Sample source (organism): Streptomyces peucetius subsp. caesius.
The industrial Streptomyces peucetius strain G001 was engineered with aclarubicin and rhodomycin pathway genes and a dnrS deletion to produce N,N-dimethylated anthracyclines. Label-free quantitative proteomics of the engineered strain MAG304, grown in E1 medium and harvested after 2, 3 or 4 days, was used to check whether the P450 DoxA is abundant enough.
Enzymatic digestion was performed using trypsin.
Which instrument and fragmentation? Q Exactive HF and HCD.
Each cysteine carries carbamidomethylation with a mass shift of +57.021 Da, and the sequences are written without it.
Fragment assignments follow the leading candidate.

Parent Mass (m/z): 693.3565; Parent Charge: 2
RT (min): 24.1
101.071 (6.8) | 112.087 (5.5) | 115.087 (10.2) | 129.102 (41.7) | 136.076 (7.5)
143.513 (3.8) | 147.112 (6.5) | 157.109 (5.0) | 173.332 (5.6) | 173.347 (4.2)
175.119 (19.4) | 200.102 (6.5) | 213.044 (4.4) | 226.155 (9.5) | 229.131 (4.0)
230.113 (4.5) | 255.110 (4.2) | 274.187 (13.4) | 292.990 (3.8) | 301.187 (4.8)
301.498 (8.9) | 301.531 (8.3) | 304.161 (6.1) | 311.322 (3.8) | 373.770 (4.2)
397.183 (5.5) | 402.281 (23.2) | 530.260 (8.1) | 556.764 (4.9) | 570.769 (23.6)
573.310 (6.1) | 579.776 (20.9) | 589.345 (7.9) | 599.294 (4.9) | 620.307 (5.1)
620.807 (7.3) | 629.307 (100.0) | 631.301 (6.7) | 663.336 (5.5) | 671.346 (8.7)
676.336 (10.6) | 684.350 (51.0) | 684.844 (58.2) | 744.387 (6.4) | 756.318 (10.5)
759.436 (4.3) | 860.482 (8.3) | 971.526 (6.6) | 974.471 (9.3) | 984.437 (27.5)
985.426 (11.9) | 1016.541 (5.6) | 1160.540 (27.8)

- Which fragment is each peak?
  y1 +K (147.112); y3 +RV (402.281); y6 +ELD (759.436); y7 +T (860.482); y9^2+ +RE (573.310); b3 +(-17.03)-QER (397.183); b6 +ETE (756.318); b8 +LD (984.437); b9^2+ +R (570.769); b10^2+ +V (620.307); y1-18 (129.102); y8-18 (971.526); parent-18^2+ (684.350); parent-17^2+ (684.844); immonium Q (101.071); immonium R-17 (112.087); b10^2+ M+1 (620.807)

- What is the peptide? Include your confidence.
  (-17.03)-QERETELDRVK [0.99]

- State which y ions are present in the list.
  y1, y3, y6, y7 and y9.

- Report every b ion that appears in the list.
  b3, b6, b8, b9 and b10.

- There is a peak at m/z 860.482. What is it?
  m/z 860.482 represents y7, namely the last 7 residues (TELDRVK), charge 1+.

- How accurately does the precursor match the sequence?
  The computed m/z is 693.3546; the error is therefore +2.7 ppm.